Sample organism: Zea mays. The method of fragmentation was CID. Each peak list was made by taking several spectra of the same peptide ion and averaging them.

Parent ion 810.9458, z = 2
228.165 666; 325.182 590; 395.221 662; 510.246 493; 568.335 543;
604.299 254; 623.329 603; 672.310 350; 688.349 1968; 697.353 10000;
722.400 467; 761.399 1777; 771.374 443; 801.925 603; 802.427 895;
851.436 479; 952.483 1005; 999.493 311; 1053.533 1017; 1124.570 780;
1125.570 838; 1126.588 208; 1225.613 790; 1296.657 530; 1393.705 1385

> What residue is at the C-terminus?
Lysine (K)

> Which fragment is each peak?
395.221 is y3, 510.246 is y4, 623.329 is y5, 722.400 is y6, 851.436 is y7, 952.483 is y8, 1053.533 is y9, 1124.570 is y10, 1225.613 is y11, 1296.657 is y12, 1393.705 is y13, 697.353 is y13²⁺, 761.399 is y14²⁺, 228.165 is b2, 568.335 is b6, 604.299 is y11-H2O²⁺, 688.349 is y13-H2O²⁺, 801.925 is precursor-H2O²⁺, 802.427 is precursor-NH3²⁺, 1125.570 is y10 M+1, 1126.588 is y10 M+2

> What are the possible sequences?
VKPATATTEVLDTFK, high

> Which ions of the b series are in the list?
b2 and b6.

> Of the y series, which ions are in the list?
y3, y4, y5, y6, y7, y8, y9, y10, y11, y12, y13 and y14.

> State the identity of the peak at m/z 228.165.
It is b2 at m/z 228.165: the first 2 residues (VK), charge 1+.

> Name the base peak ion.
The ion at m/z 697.353 is y13²⁺, corresponding to the last 13 residues (PATATTEVLDTFK), charge 2+.